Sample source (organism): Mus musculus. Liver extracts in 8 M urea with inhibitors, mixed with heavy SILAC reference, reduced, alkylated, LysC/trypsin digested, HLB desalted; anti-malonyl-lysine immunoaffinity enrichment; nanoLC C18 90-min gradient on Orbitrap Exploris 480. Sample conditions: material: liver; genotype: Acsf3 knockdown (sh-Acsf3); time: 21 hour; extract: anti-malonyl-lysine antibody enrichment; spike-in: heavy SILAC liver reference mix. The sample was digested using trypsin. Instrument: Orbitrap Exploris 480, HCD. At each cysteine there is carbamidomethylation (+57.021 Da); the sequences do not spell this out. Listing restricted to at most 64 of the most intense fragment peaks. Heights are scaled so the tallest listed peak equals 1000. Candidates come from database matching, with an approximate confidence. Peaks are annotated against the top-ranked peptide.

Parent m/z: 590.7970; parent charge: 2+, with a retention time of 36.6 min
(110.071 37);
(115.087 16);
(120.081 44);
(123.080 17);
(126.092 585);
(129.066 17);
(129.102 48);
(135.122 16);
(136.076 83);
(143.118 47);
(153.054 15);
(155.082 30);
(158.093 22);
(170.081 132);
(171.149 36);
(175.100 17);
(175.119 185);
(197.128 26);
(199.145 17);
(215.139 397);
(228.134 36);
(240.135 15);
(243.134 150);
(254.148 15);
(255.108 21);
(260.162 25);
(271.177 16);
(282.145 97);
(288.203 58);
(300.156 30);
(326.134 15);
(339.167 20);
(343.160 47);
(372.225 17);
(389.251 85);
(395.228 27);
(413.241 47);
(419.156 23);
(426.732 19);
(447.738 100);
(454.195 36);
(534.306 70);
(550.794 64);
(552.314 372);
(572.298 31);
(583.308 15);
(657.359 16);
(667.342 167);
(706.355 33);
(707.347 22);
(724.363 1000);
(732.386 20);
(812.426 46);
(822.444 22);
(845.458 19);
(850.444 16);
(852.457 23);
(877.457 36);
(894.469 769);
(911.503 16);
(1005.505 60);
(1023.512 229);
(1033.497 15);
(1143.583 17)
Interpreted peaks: 175.119 -> y(1)+ +R, 288.203 -> y(2)+ +I, 389.251 -> y(3)+ +T, 552.314 -> y(4)+ +Y, 667.342 -> y(5)+ +D, 724.363 -> y(6)+ +G, 243.134 -> b(2)+ +LE, 158.093 -> y(1)-NH3+, 271.177 -> y(2)-NH3+, 372.225 -> y(3)-NH3+, 534.306 -> y(4)-H2O+, 706.355 -> y(6)-H2O+, 215.139 -> a(2)+, 136.076 -> Imm-Y
Candidates, best first:
#1 LEK[Malonyl]GDYTIR, 0.99
PTMs: malonylation on K3
Elemental formula: C51H81N13O19
Matched intensity: 46%
Bonds covered: 7 of 8
From protein: Tripeptidyl-peptidase 2 (Tpp2, Q64514)
Organism: Mus musculus
Measured neutral mass: 1179.579 Da
Residues whose order the peaks leave open: L1-E2